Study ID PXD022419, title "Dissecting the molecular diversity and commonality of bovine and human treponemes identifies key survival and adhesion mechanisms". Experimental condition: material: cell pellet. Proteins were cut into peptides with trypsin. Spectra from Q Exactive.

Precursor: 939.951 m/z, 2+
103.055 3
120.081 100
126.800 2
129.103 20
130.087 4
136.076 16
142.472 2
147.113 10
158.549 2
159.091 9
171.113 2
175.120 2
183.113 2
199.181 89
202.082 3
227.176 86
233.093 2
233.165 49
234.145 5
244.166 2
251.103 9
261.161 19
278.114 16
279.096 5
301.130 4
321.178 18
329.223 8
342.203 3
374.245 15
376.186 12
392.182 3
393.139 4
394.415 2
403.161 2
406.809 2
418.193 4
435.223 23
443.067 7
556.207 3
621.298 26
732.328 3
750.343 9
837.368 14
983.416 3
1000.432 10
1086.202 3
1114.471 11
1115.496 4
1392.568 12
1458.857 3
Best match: LLFIDYNYSEWNSSK
Confidence in the match: 0.99
Mods: none | Formula: C88H123N19O27 | Explained intensity: 92% | Backbone bonds with an ion: 12 of 14 | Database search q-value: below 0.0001 | Protein match: V-type ATP synthase alpha chain (atpA, A0A0B7GVM1) | Position in protein: 544-558 | Residues whose order the peaks leave open: D5-Y6
Ion assignments:
m/z 120.081: imm. F
m/z 129.103: y1-H2O
m/z 130.087: y1-NH3
m/z 136.076: imm. Y
m/z 147.113: y1
m/z 159.091: imm. W
m/z 199.181: a2
m/z 202.082: NS internal
m/z 227.176: b2
m/z 233.093: YS-H2O internal
m/z 233.165: LF-CO internal
m/z 234.145: y2
m/z 251.103: YS internal
m/z 261.161: LF internal
m/z 278.114: YN internal
m/z 279.096: DY internal
m/z 301.130: WN internal
m/z 321.178: y3
m/z 374.245: b3
m/z 376.186: FID internal
m/z 392.182: IDY internal
m/z 393.139: DYN internal
m/z 403.161: SEW internal
m/z 418.193: y4-NH3
m/z 435.223: y4
m/z 556.207: DYNY internal
m/z 621.298: y5
m/z 732.328: y6-H2O
m/z 750.343: y6
m/z 837.368: y7
m/z 983.416: y8-NH3
m/z 1000.432: y8
m/z 1114.471: y9
m/z 1392.568: y11